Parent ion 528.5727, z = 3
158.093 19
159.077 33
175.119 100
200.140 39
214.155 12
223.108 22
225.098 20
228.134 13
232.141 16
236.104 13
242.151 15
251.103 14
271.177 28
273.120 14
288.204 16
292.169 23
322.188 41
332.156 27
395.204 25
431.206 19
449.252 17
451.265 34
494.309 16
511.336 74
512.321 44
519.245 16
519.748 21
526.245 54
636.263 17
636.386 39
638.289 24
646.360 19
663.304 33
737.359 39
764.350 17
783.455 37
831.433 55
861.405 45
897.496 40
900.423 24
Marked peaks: {"158.093": "y1-NH3", "175.119": "y1", "232.141": "y2", "332.156": "y5^2", "395.204": "y3", "431.206": "y7^2", "526.245": "y4", "663.304": "y5", "764.350": "y6", "861.405": "y7"}
Sequence: TAHSYYPTHMYGR (near certain, 99%)
Error: -1.5 ppm
Bond coverage: 7 of 12
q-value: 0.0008
Precursor neutral mass: 1582.696 Da

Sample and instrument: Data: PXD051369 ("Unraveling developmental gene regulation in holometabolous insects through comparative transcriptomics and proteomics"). Origin (species): Bombyx mori. Sample details: material: whole animal; time: egg, freshly laid (white); stage: egg. The protein sample was treated with trypsin for digestion. The instrument in this experiment was Orbitrap Exploris 480; ions were fragmented by HCD.